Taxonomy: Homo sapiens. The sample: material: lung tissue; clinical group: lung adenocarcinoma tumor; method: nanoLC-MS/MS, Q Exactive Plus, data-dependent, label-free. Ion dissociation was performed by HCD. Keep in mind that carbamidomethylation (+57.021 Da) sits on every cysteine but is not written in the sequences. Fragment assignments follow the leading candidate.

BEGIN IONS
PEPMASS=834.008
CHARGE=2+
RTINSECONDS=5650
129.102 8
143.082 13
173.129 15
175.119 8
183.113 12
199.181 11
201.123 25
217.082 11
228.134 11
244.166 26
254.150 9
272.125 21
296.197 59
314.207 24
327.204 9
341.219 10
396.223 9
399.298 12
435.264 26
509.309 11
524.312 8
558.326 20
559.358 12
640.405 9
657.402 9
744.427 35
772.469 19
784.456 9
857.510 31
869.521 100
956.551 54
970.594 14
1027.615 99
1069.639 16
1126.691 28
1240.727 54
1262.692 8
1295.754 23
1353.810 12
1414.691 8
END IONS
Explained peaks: 244.166 = y2 +PK; 558.326 = y5 +SNL; 744.427 = y7 +SV; 857.510 = y8 +I; 970.594 = y9 +L; 1027.615 = y10 +G; 1126.691 = y11 +V; 1240.727 = y12 +N; 1353.810 = y13 +I; 201.123 = b2 +LS; 314.207 = b3 +L; 640.405 = b6 +INV; 129.102 = y1-H2O; 183.113 = b2-H2O; 296.197 = b3-H2O; 524.312 = b5-NH3; 173.129 = a2; 228.134 = int. IN; 327.204 = int. INV; 341.219 = int. LIN
Proposed sequence: LSLINVGLISVSNLPK, high, 99%
PTMs: none | Elemental formula: C76H135N19O22 | Source protein: Acidic leucine-rich nuclear phosphoprotein 32 family member B (ANP32B, Q92688) | Order not shown by the fragments: L1-S2, S10-V11, S12-L14, P15-K16